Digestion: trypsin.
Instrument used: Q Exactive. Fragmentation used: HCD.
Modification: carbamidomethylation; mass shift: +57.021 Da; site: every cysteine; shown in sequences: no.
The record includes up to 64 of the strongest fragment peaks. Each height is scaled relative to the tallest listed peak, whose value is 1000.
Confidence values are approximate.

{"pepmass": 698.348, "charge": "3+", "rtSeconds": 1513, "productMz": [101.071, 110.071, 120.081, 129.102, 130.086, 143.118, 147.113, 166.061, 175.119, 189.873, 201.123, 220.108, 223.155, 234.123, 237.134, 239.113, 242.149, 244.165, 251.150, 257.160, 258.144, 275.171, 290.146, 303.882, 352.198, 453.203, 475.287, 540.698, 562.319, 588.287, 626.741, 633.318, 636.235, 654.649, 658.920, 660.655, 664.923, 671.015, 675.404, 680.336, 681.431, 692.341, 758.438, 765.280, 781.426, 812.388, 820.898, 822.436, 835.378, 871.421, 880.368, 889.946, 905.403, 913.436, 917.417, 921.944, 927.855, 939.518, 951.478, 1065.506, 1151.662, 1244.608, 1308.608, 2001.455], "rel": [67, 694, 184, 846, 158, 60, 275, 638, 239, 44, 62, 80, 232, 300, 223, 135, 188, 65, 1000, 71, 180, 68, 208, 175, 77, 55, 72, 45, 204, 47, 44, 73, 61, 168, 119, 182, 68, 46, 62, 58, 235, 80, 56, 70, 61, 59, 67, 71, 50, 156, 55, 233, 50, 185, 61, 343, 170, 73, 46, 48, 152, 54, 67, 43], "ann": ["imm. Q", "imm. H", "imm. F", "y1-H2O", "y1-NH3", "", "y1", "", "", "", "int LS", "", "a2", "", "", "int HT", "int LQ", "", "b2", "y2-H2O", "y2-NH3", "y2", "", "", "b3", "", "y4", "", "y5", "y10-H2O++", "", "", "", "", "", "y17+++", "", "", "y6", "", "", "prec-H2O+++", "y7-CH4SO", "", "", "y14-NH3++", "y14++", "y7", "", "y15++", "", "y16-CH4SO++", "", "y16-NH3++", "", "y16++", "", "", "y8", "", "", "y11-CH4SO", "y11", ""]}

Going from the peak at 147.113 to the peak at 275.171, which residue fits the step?
The observed gap, 128.058, agrees with the residue mass of glutamine (Q), 128.059.

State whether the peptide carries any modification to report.
Yes: oxidation on M12.

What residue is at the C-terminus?
Lysine (K)

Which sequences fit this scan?
IHTTGFKDQNEM(ox)LSSLQK (prob. 0.99)